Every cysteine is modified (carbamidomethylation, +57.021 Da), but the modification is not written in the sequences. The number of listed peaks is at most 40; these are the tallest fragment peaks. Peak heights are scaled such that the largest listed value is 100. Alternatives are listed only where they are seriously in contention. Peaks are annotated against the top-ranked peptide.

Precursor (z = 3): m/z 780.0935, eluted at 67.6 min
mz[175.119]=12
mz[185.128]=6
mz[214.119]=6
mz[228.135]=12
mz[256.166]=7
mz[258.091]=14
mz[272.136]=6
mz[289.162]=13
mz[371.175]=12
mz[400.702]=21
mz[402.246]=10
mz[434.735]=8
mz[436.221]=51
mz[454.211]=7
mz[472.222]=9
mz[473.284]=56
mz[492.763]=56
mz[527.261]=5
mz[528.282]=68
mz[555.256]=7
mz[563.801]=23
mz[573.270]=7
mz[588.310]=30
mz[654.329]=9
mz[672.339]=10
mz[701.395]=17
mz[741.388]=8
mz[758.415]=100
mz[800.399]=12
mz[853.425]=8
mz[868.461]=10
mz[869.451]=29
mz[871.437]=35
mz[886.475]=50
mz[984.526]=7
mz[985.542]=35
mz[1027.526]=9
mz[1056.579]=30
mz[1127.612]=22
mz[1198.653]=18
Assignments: y1 = 175.119, y2 = 289.162, y3 = 402.246, y4 = 473.284, y5 = 588.310, y6 = 701.395, y7 = 758.415, y8 = 886.475, y9 = 985.542, y10 = 1056.579, y11 = 1127.612, y12 = 1198.653, b5 = 527.261, b10 = 1027.526, y2-NH3 = 272.136, y7-NH3 = 741.388, y8-H2O = 868.461, y8-NH3 = 869.451, y8-H2O²⁺ = 434.735, internal AL = 185.128, internal AAA = 214.119, internal VQ = 228.135, internal ALA = 256.166, internal PC = 258.091, internal PCL = 371.175, internal PCLT = 472.222, internal PCLTT = 573.270, internal PCLTTV = 672.339
Best hit: GVPCLTTVQALAAAVQGIDALNR
Chance of being right: 99%
Bond coverage: 14 of 22; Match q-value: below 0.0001; Measured neutral mass: 2337.259 Da; Order not fixed by the main ion series: G1-L5, T6-A10

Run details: Species of origin: Streptomyces peucetius subsp. caesius. The peptides come from proteins digested with trypsin. Acquisition details: instrument Q Exactive HF, fragmentation HCD.